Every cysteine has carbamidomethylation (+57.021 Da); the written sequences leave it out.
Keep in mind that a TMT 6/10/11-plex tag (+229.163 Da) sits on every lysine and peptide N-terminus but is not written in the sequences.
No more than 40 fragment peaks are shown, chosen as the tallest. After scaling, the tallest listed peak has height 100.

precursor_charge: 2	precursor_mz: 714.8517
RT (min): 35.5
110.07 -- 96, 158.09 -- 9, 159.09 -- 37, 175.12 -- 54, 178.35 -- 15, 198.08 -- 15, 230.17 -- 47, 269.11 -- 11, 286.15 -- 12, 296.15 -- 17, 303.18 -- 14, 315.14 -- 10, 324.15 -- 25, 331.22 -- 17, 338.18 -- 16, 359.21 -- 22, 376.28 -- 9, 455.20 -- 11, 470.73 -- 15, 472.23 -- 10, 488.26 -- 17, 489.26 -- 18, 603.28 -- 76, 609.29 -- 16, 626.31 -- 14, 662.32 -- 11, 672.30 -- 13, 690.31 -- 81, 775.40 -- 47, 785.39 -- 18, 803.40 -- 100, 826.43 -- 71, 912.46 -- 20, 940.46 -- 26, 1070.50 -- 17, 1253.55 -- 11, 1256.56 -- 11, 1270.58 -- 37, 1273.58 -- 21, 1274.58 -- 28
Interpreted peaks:
m/z 175.12: y1
m/z 303.18: y2
m/z 489.26: y3
m/z 626.31: y4
m/z 826.43: y6
m/z 1070.50: y8
m/z 359.21: b1
m/z 488.26: b2
m/z 603.28: b3
m/z 690.31: b4
m/z 803.40: b5
m/z 940.46: b6
m/z 470.73: b6 2+
m/z 158.09: y1-NH3
m/z 286.15: y2-NH3
m/z 472.23: y3-NH3
m/z 609.29: y4-NH3
m/z 672.30: b4-H2O
m/z 785.39: b5-H2O
m/z 331.22: a1
m/z 662.32: a4
m/z 775.40: a5
m/z 912.46: a6
m/z 296.15: int HW-CO
m/z 315.14: int WQ
m/z 324.15: int HW
m/z 338.18: int SLH
m/z 110.07: imm H
m/z 159.09: imm W
m/z 230.17: cleaved tag
Best candidate: EEDSLHWQR
Assignment confidence: confident, 99%
Modifications: only the fixed ones; Mass error: -7.5 ppm; Explained intensity: 85%; Cleavages seen: 8 of 8; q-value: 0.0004; Protein match: Pregnancy zone protein (Pzp, Q61838); Position in protein: 1189-1197; Organism: Mus musculus; Neutral mass: 1427.689 Da; Stretches of unproven order: none

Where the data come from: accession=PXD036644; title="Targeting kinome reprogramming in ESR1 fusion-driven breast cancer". The study's record names Homo sapiens and Mus musculus. Recorded for this sample: material: patient-derived xenograft tumor; clinical group: ER-positive breast cancer; fraction: 05. The sample was digested using trypsin. Spectra were recorded on LTQ Orbitrap using HCD fragmentation.